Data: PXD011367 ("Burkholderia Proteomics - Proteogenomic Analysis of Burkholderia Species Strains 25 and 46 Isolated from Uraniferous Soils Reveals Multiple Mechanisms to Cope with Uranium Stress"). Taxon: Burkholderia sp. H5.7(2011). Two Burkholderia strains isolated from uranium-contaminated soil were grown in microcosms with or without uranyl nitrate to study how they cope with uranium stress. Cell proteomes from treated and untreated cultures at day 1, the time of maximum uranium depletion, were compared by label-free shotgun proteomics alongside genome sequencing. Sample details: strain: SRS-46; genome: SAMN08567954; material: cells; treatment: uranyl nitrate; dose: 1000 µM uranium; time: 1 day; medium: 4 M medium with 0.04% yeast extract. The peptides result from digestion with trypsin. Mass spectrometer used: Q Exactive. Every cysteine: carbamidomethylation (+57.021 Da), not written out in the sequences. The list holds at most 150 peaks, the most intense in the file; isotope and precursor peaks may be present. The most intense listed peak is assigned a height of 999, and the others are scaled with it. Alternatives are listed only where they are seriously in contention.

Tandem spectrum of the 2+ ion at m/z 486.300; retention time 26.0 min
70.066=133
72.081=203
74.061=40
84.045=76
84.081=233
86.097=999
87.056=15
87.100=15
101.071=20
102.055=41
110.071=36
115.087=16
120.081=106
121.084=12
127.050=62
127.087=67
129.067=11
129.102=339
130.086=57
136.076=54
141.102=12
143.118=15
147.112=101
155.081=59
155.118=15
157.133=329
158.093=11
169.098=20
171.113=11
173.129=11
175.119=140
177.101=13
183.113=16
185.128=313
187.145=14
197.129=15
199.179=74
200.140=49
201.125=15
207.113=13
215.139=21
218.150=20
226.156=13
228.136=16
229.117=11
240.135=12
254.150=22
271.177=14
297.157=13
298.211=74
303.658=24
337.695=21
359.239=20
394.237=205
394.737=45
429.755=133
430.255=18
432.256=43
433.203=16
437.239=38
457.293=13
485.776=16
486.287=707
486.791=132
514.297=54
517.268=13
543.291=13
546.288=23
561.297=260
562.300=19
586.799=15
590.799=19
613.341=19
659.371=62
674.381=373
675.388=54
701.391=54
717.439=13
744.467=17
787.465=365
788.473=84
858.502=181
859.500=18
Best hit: LALIEREK (almost certain)
PTMs: none
Molecular formula: C43H78N12O13
Bonds covered: 6 of 7
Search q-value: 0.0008
Order taken from the database: R6-E7
Fragment ions: y1 147.112; y3 432.256; y4 561.297; y5 674.381; y5²⁺ 337.695; y6 787.465; y6²⁺ 394.237; y7 858.502; y7²⁺ 429.755; b2 185.128; b3 298.211; y1-H2O 129.102; y1-NH3 130.086; y4-H2O 543.291; a2 157.133; imm E-H2O 84.045; imm K-NH3 84.081; imm L/I 86.097; imm E 102.055; imm L/I+i 87.100; y6²⁺+i 394.737; y7²⁺+i 430.255; y4+i 562.300; y5+i 675.388; y6+i 788.473; y7+i 859.500